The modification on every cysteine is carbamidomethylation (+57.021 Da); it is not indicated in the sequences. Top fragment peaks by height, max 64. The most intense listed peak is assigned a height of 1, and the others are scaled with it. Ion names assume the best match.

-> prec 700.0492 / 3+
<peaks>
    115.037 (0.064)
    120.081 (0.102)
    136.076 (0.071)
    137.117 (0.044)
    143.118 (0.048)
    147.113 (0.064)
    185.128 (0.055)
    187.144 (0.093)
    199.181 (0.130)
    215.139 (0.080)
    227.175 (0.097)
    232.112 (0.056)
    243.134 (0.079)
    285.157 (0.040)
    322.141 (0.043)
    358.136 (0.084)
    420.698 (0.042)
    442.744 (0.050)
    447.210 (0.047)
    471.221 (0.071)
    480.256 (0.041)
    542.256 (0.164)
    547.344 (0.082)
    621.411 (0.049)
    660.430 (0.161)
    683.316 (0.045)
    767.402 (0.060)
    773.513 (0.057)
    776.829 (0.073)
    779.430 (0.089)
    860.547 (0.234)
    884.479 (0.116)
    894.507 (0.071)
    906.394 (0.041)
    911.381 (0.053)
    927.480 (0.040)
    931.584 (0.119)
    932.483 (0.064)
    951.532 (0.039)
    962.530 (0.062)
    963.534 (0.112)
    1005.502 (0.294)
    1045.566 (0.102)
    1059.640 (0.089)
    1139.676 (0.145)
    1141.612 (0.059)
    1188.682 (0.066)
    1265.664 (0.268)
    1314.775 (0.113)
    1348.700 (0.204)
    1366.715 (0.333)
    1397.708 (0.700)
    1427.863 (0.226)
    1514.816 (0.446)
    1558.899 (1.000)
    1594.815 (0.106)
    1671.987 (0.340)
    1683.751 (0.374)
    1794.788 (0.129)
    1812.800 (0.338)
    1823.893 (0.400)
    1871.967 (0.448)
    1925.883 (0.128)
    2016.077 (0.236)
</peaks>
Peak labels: no ion series assigned
Top hit: no confident match
Measured neutral mass: 2097.126 Da

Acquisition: Sampled organism(s): Homo sapiens. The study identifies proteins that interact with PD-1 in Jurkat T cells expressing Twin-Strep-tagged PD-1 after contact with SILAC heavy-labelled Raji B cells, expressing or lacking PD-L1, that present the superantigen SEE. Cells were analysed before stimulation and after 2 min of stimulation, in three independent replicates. Experimental condition: strain: Jurkat T cells with heavy-labelled Raji B cells; material: PD-1-OST affinity-purified complexes from cell lysate; extract: Strep-Tactin affinity purification. Protease: trypsin. The instrument used was Orbitrap Fusion Lumos. The software merged each recognised isotope cluster into one peak at charge 1.